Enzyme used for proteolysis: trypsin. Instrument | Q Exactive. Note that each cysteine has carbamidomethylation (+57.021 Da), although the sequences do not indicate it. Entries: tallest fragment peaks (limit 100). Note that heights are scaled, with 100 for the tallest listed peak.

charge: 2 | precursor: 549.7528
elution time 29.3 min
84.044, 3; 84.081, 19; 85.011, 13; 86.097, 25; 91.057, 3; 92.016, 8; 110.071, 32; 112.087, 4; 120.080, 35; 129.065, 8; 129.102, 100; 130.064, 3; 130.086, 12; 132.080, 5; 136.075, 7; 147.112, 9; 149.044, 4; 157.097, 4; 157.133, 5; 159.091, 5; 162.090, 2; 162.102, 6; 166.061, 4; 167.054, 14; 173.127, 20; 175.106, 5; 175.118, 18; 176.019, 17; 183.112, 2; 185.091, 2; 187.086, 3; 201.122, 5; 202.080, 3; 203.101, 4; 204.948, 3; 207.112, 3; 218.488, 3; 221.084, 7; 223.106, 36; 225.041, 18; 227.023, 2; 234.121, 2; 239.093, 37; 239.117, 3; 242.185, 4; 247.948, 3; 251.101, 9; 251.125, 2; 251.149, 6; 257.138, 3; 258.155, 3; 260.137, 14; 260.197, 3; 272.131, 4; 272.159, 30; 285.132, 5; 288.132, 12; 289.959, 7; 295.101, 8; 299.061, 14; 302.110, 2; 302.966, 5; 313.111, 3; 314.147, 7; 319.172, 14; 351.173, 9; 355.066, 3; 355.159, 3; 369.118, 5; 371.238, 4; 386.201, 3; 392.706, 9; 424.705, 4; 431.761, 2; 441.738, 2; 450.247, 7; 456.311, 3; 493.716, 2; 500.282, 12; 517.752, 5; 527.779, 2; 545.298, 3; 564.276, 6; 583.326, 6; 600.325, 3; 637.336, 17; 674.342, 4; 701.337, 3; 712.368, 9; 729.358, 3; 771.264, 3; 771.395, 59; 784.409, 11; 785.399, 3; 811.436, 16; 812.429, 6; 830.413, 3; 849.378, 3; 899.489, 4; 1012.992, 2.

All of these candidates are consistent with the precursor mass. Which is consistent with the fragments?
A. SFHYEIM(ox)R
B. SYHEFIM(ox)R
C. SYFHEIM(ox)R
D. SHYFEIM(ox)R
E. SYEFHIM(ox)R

The answer is C, SYFHEIM(ox)R.

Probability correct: 0.95
Matched peaks: 175.118: y1 +R, 564.276: y4 +EIM(ox), 701.337: y5 +H, 351.173: y5^2, 424.705: y6^2 +F, 251.101: b2 +SY, 258.155: y2-CH4SO, 371.238: y3-CH4SO, 500.282: y4-CH4SO, 637.336: y5-CH4SO, 319.172: y5-CH4SO^2, 784.409: y6-CH4SO, 392.706: y6-CH4SO^2, 223.106: a2, 517.752: parent-CH4SO^2, 84.044: imm. E-H2O, 86.097: imm. L/I, 110.071: imm. H, 112.087: imm. R-NH3, 120.080: imm. F, 136.075: imm. Y